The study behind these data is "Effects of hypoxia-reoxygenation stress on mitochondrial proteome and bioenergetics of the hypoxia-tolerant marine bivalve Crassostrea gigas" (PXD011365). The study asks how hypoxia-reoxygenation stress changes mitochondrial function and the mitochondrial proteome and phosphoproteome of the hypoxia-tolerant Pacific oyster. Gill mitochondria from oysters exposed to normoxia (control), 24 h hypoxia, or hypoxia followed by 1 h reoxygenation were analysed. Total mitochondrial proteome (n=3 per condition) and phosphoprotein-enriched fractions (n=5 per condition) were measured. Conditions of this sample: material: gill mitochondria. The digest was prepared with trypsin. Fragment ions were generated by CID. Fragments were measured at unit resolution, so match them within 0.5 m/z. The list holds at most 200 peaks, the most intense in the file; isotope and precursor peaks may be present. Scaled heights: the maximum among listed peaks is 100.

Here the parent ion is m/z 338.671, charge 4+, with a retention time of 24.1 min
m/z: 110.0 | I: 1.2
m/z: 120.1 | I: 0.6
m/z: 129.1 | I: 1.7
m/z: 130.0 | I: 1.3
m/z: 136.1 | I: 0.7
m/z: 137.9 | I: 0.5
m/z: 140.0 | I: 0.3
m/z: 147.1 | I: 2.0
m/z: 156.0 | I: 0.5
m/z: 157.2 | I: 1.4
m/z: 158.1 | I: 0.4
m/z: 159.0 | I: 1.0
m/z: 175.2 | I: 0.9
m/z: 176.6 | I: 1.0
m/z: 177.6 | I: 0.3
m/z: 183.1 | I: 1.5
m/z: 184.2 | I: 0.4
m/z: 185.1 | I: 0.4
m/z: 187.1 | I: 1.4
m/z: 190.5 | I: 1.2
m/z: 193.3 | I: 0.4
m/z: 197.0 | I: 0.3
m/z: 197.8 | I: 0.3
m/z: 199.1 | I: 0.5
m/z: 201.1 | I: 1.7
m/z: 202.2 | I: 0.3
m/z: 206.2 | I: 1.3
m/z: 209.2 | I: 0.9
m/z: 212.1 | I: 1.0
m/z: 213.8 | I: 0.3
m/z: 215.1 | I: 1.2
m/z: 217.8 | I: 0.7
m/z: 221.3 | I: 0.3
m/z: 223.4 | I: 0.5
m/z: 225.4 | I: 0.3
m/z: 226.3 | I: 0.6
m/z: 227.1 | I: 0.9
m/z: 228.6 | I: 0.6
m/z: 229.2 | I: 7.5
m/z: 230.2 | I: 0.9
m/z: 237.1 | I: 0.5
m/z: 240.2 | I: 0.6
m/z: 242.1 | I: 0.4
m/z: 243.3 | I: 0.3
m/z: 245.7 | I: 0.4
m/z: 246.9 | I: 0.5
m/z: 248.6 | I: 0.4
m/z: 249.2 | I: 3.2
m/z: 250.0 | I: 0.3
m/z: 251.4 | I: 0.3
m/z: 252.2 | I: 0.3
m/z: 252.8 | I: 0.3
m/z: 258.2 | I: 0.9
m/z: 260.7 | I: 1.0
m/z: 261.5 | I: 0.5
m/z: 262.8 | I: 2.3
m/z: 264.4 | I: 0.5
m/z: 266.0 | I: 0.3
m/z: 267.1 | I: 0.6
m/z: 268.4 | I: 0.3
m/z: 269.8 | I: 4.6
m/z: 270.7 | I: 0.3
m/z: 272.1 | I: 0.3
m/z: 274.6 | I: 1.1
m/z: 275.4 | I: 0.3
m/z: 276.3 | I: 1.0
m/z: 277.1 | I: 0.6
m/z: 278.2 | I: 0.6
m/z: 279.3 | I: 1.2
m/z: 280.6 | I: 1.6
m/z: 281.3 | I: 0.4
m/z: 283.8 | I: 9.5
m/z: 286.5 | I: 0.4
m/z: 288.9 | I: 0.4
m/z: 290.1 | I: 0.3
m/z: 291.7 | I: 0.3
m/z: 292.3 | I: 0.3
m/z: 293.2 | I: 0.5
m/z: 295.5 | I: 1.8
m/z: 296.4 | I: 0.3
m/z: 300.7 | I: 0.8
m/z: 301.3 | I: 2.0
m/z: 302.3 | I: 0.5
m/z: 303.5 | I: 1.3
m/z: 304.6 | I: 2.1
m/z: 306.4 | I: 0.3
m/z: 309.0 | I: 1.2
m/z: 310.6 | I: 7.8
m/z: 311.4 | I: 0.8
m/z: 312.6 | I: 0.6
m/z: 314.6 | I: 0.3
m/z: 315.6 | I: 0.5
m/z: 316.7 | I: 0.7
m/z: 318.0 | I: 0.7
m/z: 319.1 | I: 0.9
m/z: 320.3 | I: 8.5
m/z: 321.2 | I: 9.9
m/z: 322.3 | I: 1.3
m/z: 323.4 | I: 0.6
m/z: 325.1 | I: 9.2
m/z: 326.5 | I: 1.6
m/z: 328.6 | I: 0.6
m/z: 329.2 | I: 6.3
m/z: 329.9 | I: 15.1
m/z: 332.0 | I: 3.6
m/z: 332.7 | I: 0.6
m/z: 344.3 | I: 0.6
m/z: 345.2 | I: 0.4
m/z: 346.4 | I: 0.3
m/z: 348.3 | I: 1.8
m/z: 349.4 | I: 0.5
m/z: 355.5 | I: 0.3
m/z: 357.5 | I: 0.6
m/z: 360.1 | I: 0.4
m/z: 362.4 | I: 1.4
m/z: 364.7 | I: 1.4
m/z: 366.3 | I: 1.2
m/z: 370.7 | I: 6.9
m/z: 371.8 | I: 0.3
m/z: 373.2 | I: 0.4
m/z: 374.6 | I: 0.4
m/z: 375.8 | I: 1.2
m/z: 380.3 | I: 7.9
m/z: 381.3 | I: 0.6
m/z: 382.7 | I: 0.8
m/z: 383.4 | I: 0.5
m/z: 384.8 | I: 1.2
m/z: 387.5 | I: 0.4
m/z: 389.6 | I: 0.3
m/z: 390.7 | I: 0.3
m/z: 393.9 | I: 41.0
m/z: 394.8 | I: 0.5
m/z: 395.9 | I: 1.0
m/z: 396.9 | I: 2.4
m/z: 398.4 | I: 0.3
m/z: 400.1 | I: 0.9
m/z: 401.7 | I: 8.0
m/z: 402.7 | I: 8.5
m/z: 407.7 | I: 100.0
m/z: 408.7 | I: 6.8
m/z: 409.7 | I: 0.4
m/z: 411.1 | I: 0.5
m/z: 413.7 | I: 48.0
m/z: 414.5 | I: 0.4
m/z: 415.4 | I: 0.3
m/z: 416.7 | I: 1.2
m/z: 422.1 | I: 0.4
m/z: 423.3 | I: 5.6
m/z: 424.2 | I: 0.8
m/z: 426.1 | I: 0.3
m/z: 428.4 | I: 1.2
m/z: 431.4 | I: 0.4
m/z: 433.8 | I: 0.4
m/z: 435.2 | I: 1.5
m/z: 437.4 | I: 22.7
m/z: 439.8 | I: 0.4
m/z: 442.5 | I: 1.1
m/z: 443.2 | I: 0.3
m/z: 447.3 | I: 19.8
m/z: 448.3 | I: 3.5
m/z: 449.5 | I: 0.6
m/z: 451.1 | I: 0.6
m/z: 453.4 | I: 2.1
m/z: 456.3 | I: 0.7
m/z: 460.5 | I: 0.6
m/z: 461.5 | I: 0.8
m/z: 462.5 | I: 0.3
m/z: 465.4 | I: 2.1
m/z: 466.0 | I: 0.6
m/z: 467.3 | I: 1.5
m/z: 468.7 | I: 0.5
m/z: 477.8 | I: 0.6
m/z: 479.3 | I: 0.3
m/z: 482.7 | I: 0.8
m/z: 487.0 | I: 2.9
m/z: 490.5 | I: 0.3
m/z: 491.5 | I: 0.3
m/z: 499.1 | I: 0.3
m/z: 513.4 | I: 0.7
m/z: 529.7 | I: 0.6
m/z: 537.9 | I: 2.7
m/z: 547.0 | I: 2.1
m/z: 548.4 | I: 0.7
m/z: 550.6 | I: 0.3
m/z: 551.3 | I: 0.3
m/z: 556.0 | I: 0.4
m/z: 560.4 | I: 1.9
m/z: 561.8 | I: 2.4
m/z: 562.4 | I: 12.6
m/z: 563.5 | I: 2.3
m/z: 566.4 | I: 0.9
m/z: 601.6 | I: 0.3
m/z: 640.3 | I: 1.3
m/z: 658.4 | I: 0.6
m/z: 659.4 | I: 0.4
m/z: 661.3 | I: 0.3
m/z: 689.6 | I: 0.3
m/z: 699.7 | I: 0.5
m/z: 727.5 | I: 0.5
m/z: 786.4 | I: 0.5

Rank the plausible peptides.
* LEHVSPEHFEK, firm

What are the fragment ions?
147.1 -> y1 +K, 423.3 -> y3 +FE, 393.9 -> y6++ +PEH, 437.4 -> y7++ +S, 487.0 -> y8++ +V, 325.1 -> y8+++, 370.7 -> y9+++ +H, 413.7 -> y10+++ +E, 380.3 -> b3 +LEH, 283.8 -> b5++ +VS, 396.9 -> b7++ +PE, 465.4 -> b8++ +H, 402.7 -> b10+++ +FE, 407.7 -> y10-H2O+++, 381.3 -> b3 iso1, 424.2 -> y3 iso1

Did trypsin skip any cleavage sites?
Missed cleavages: none.

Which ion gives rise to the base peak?
The m/z 407.7 peak is y10-H2O+++, meaning the last 10 residues (EHVSPEHFEK), charge 3+ after loss of water.

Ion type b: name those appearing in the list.
b3, b5, b7, b8 and b10.